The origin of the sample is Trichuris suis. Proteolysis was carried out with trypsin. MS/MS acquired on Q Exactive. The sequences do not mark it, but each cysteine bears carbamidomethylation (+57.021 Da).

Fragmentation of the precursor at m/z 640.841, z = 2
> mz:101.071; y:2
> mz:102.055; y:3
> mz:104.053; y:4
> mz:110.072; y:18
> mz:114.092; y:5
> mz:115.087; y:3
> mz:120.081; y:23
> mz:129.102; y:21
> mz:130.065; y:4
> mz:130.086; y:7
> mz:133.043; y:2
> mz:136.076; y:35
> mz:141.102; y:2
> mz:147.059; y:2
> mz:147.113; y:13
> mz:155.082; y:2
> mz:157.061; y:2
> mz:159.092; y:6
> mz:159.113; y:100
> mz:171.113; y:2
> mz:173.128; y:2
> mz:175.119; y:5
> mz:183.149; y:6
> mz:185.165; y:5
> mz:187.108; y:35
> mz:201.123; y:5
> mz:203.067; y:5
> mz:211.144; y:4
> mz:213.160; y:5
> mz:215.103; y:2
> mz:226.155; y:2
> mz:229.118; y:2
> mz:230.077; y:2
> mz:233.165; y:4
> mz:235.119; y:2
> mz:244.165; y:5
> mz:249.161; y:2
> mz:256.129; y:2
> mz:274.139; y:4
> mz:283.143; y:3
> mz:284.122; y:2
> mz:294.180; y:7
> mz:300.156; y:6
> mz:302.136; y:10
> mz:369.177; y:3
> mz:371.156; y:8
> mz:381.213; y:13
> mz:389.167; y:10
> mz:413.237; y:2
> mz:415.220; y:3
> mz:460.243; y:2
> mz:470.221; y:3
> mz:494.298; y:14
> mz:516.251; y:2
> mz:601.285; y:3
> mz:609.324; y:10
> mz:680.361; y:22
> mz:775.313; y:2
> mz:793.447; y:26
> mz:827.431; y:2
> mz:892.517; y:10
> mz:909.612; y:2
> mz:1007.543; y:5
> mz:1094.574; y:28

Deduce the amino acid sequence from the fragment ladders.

Precursor: m/z 640.841; charge: 2+; neutral mass: 1279.667 Da.

y series from the C-terminal end, starting value H2O + H+ (19.018):
y1 147.113: +128.095 = K
y2 294.180: +147.067 = F
y3 381.213: +87.033 = S
y4 494.298: +113.085 = L/I
y5 609.324: +115.026 = D
y6 680.361: +71.037 = A
y7 793.447: +113.086 = L/I
y8 892.517: +99.070 = V
y9 1007.543: +115.026 = D
y10 1094.574: +87.031 = S
Delta mass, final y ion to intact peptide (MH+): 186.10 = possibly S + V (order not shown)

Reading the b ions from the N-terminus, with a proton (1.007) as the start:
b2 187.108: +186.101 = possibly S + V (order not shown)
b3 274.139: +87.031 = S
b4 389.167: +115.028 = D

Sequence with mass gaps: [186.101]SDVLADLSFK. Each L may be isoleucine.

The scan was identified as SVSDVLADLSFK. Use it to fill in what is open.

Gap 186.101 -> SV (186.100)
Its calculated mass is 1279.666 Da, and the precursor gives 1279.667.

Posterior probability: 0.99
Annotation:
147.113: y1+
294.180: y2+
381.213: y3+
494.298: y4+
609.324: y5+
680.361: y6+
793.447: y7+
892.517: y8+
1007.543: y9+
1094.574: y10+
187.108: b2+
274.139: b3+
389.167: b4+
129.102: y1-H2O+
130.086: y1-NH3+
256.129: b3-H2O+
371.156: b4-H2O+
470.221: b5-H2O+
159.113: a2+
173.128: int. LS-CO
185.165: int. VL-CO
201.123: int. LS
203.067: int. SD
213.160: int. VL
215.103: int. DV
229.118: int. DL
284.122: int. VSD-H2O
300.156: int. LAD
302.136: int. VSD
413.237: int. LADL
415.220: int. SDVL
120.081: immonium F